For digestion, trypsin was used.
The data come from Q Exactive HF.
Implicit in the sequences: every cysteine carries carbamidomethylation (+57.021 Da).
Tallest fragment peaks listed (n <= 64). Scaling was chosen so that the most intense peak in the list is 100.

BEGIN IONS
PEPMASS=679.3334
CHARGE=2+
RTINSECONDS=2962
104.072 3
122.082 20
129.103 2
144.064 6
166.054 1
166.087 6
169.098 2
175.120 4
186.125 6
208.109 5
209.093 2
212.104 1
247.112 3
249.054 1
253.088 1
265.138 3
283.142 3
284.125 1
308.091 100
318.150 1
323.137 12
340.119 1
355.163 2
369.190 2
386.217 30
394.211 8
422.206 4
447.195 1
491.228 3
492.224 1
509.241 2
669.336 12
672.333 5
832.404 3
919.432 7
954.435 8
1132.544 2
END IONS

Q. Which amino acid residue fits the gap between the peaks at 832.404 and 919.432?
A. Subtraction gives 87.028, which matches the residue mass of serine (S) (87.032).

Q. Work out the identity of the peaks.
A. y1 +R 175.120, y3 +PN 386.217, y6 +PAD 669.336, y7 +Y 832.404, y8 +S 919.432, y10 +NV 1132.544, y3-NH3 369.190, b2-H2O 208.109, b2-NH3 209.093, b3-NH3 323.137, b4-NH3 422.206, b5-NH3 509.241, b9-H2O 954.435, int. PAD 284.125

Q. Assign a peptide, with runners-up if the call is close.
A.
- QPNVSYPADPNR, 0.99

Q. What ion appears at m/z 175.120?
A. m/z 175.120 is due to y1, that is, the last residue (R), charge 1+.

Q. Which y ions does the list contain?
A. y1, y3, y6, y7, y8 and y10.